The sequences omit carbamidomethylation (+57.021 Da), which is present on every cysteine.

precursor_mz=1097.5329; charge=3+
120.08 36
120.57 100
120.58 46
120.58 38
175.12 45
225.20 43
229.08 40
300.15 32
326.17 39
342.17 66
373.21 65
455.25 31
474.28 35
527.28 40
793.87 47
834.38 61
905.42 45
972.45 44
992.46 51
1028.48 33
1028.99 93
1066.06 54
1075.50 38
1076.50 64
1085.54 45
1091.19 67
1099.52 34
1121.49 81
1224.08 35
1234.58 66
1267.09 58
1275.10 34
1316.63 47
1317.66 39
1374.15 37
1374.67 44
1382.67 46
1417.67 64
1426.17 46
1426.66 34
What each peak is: 1028.99 -> b18++; 1121.49 -> y9; 1234.58 -> y10; 373.21 -> y3; 1417.67 -> y24++; 834.38 -> y6; 992.46 -> y8; 1085.54 -> b19++; 905.42 -> y7
Match: IIDDLENK(me3)TMADNAELDIIESAWM(ox)QPEK (confidence 0.25)

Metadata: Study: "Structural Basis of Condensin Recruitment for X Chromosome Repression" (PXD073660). The sample was obtained from Caenorhabditis elegans. Experimental condition: treatment: BS3 cross-linking; dose: 0.5 mM BS3; extract: in-gel trypsin digest of cross-linked bands. Cleavage enzyme: trypsin. MS instrument: Orbitrap Ascend.